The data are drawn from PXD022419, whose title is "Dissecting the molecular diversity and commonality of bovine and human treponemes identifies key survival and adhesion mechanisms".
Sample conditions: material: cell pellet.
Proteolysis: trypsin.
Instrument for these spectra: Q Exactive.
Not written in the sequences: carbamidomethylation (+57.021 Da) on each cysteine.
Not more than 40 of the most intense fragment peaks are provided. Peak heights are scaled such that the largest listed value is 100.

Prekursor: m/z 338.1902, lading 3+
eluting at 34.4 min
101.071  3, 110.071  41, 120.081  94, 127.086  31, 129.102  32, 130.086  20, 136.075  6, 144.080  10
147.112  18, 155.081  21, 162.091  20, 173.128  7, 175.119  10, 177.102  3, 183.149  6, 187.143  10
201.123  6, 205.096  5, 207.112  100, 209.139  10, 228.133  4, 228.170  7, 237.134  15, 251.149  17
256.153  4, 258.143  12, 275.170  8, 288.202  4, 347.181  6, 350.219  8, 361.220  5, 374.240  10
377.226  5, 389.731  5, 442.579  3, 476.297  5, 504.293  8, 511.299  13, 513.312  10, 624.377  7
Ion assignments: 207.112 a2 | 120.081 F immonium | 110.071 H immonium | 129.102 y1-H2O | 127.086 int GP-CO | 155.081 int GP | 130.086 y1-NH3 | 147.112 y1 | 251.149 int LH | 237.134 int HV | 511.299 y4 | 258.143 y2-NH3 | 374.240 y3 | 209.139 int HV-CO | 350.219 int LHV | 275.170 y2 | 624.377 y5 | 205.096 int FG | 389.731 y7++ | 361.220 y6++ | 256.153 y4++ | 228.133 int VQ | 101.071 Q immonium | 177.102 int FG-CO
Best candidate: SFGPLHVQK
Confidence: 99%
Runners-up: none found
Molecular formula: C47H73N13O12
Calculated monoisotopic mass: 1011.5502 Da
Error: -1.4 ppm
Intensity explained: 80%
Cleavages seen: 7 of 8
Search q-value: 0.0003
Protein: Metallo-beta-lactamase domain-containing protein (HMPREF9195_00817, A0AA87NTR6)
Residues: 99-107
Order not shown by the fragments: S1-F2